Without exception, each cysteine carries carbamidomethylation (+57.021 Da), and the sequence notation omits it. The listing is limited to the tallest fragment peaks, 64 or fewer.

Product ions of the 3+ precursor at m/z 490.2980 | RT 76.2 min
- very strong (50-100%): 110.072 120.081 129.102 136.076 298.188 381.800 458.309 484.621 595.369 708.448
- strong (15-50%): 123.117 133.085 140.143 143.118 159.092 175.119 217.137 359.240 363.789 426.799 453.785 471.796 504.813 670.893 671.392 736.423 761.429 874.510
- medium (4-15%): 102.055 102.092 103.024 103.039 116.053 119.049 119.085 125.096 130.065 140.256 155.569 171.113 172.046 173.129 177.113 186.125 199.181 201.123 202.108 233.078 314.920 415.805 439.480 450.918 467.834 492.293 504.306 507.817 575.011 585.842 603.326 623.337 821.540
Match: KGLYWLLHVIAR
Certainty: 99%
Lower-ranked matches: none found
Chemical formula: C72H113N19O14 | Intensity explained: 52% | Backbone bonds with an ion: 10 of 11 | Protein: ADP-ribosylation factor-like protein 13B (ARL13B, Q3SXY8) | Taxon: Homo sapiens | Order taken from the database: I10-A11
Peak labels:
mz,ion
175.119,y1
359.240,y3
458.309,y4
595.369,y5
298.188,y5^2
708.448,y6
821.540,y7
504.306,y8^2
585.842,y9^2
670.893,y11^2
186.125,b2
761.429,b6
874.510,b7
484.621,precursor-17^3
143.118,internal-GL-28
171.113,internal-GL
110.072,imm H
136.076,imm Y
159.092,imm W
504.813,y8^2 iso1
671.392,y11^2 iso1

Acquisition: Sample species: Homo sapiens. The protease here was trypsin. Tandem mass spectra were obtained by HCD.